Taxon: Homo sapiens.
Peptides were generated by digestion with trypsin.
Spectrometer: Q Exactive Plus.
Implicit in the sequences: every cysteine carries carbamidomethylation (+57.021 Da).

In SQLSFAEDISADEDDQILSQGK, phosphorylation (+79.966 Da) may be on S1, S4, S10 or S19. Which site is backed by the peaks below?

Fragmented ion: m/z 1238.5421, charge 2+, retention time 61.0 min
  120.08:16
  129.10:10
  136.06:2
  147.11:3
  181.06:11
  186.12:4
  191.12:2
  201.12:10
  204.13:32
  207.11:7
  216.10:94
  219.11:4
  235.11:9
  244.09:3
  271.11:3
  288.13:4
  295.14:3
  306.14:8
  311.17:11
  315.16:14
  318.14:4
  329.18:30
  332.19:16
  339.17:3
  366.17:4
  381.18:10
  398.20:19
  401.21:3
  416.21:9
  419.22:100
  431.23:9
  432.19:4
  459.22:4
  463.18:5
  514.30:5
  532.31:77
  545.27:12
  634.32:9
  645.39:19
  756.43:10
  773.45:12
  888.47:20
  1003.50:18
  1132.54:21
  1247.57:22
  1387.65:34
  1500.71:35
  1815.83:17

The site that agrees with b4+ at 416.21 and b6+ at 634.32 is S10 and not S4. Ion(s) b2+ at 216.10, b3+ at 329.18 and b4+ at 416.21: match for S10, no match for S1. The signal assigned to y4+ at 419.22, y5+ at 532.31 and y10+ at 1132.54 is compatible with S10 and not with S19. The site is S10, and the peptide is written SQLSFAEDIS[Phospho]ADEDDQILSQGK.

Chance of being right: 0.99
Fragment ions: 120.08 (imm F), 129.10 (y1-H2O+), 147.11 (y1+), 186.12 (y2-H2O+), 191.12 (internal FA-CO), 201.12 (internal LS), 204.13 (y2+), 207.11 (internal SF-CO), 216.10 (b2+), 219.11 (internal FA), 235.11 (internal SF), 244.09 (internal DQ), 288.13 (internal SFA-H2O), 306.14 (internal SFA), 311.17 (b3-H2O+), 315.16 (y3-NH3+), 329.18 (b3+), 332.19 (y3+), 398.20 (b4-H2O+), 401.21 (y4-H2O+), 416.21 (b4+), 419.22 (y4+), 463.18 (internal FAED), 514.30 (y5-H2O+), 532.31 (y5+), 545.27 (b5-H2O+), 634.32 (b6+), 645.39 (y6+), 756.43 (y7-NH3+), 773.45 (y7+), 888.47 (y8+), 1003.50 (y9+), 1132.54 (y10+), 1247.57 (y11+), 1500.71 (y14-H3PO4+), 1815.83 (y17-H3PO4+)